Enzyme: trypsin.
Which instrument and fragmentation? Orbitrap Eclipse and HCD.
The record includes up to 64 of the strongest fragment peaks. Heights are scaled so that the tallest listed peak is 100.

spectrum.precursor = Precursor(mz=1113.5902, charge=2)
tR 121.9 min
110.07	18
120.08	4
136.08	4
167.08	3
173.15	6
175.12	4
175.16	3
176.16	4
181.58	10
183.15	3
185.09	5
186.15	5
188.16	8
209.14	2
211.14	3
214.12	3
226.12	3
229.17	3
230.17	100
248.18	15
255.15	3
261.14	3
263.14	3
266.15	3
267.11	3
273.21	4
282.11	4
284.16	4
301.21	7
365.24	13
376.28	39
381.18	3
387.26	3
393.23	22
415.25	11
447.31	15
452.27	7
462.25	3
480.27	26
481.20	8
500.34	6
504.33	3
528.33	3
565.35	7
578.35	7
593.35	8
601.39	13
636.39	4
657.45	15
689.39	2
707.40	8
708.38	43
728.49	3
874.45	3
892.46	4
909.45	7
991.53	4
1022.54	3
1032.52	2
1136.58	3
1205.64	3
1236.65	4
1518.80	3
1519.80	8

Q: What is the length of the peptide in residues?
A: 16 residues long.

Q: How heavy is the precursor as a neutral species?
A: The calculation (m/z − 1.00728) × 2 returns 2225.166 Da.

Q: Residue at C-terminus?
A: Lysine (K).

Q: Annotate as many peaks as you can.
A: 376.28 y1; 447.31 y2; 578.35 y3; 707.40 y4; 909.45 y6; 1022.54 y7; 1136.58 y8; 1518.80 y12; 393.23 b1; 480.27 b2; 593.35 b3; 708.38 b4; 892.46 b6; 991.53 b7; 689.39 y4-H2O; 462.25 b2-H2O; 874.45 b6-H2O; 365.24 a1; 452.27 a2; 565.35 a3; 167.08 internal-PS-H2O; 185.09 internal-PS; 214.12 internal-VN; 266.15 internal-PSV-H2O; 284.16 internal-PSV; 136.08 imm(Y); 230.17 cleaved tag

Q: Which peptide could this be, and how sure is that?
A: (tmt)-YSIDPSVVNISDEMAK(tmt)
Conf.: firm, 99%

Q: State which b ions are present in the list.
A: b1, b2, b3, b4, b6 and b7.

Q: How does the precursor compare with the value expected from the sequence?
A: Taking 1113.5900 as the calculated m/z, the error equals +0.1 ppm.

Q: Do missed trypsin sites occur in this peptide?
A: No missed cleavages.